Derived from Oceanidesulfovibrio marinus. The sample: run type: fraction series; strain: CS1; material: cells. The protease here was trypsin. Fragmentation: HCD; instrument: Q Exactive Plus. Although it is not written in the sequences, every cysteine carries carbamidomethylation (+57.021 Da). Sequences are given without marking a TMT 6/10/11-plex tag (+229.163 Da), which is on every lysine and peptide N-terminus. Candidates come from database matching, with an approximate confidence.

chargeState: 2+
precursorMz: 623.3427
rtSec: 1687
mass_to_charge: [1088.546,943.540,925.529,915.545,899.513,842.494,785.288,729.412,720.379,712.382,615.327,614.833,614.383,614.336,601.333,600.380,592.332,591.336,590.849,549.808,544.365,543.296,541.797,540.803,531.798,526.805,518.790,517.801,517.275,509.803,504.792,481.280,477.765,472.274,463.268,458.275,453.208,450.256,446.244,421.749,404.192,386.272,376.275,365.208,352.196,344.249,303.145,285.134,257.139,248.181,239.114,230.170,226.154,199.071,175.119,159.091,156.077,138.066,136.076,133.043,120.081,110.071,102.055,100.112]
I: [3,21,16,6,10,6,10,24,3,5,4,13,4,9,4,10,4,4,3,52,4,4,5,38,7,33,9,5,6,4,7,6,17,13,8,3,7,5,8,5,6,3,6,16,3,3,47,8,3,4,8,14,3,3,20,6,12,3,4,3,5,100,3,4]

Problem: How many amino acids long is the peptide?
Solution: 8 residues.

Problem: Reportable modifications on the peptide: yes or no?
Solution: No, nothing to report.

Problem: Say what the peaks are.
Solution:
y2 303.145
y3 404.192
y4 517.275
b1 386.272
b3 614.383
b4 729.412
b4++ 365.208
b5 842.494
b5++ 421.749
b6 943.540
b6++ 472.274
b7++ 540.803
y2-H2O 285.134
b4-NH3 712.382
b6-H2O 925.529
b6-H2O++ 463.268
b7-H2O++ 531.798
a6 915.545
p-H2O++ 614.336
p-NH3++ 614.833
internal-TH 239.114
internal-LTH 352.196
immonium E 102.055
immonium H 110.071
immonium F 120.081
whole tag 230.170

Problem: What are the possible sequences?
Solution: RVEDLTHF
Confidence: almost certain

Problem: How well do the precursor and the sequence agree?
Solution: Calc. m/z 623.3431, error -0.6 ppm.

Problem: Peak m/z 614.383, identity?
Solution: The peak at m/z 614.383 comes from b3, that is, the first 3 residues (RVE), charge 1+.